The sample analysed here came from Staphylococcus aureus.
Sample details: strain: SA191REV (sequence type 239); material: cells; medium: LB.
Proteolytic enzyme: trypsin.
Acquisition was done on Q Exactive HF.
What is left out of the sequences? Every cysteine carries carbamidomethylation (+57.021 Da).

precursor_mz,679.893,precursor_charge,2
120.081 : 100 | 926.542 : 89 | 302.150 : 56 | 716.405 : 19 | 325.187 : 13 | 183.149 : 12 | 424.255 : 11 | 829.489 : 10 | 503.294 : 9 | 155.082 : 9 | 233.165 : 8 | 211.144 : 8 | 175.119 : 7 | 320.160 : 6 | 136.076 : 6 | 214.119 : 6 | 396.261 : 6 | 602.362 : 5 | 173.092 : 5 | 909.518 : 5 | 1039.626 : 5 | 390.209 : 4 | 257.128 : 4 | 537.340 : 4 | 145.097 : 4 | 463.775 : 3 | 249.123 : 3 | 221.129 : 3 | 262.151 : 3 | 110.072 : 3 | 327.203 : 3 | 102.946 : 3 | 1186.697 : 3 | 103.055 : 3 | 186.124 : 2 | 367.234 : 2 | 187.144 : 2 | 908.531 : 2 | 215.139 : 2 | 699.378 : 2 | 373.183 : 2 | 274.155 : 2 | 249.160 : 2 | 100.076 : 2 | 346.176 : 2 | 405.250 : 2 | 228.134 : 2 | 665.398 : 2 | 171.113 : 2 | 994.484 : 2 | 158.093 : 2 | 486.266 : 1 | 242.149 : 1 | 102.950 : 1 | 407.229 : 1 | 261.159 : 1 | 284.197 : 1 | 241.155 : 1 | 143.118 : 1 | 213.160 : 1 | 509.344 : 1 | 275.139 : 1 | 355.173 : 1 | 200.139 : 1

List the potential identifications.
ATFLPLNVIQSR (confidence 0.99)

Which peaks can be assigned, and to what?
120.081 Imm-F, 145.097 a2, 155.082 b2-18, 158.093 y1-17, 173.092 b2, 175.119 y1, 183.149 internal LP-28, 186.124 internal NV-28, 200.139 internal LN-28, 211.144 internal LP, 213.160 internal VI, 214.119 internal NV, 221.129 internal TF-28, 228.134 internal LN, 233.165 internal FL-28, 242.149 internal IQ, 249.123 internal TF, 261.159 internal FL, 262.151 y2, 302.150 b3-18, 320.160 b3, 325.187 internal PLN, 327.203 internal LNV, 373.183 y3-17, 390.209 y3, 424.255 internal PLNV, 463.775 y8(2+), 486.266 y4-17, 503.294 y4, 537.340 internal PLNVI, 602.362 y5, 665.398 internal PLNVIQ, 699.378 y6-17, 716.405 y6, 829.489 y7, 908.531 y8-18, 909.518 y8-17, 926.542 y8, 1039.626 y9, 1186.697 y10

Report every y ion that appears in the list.
y1, y2, y3, y4, y5, y6, y7, y8, y9 and y10.

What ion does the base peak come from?
m/z 120.081 is labelled Imm-F, which refers to the immonium ion of phenylalanine.

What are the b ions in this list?
b2 and b3.

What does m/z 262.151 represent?
Peak m/z 262.151 -> y2: the last 2 residues (SR), charge 1+.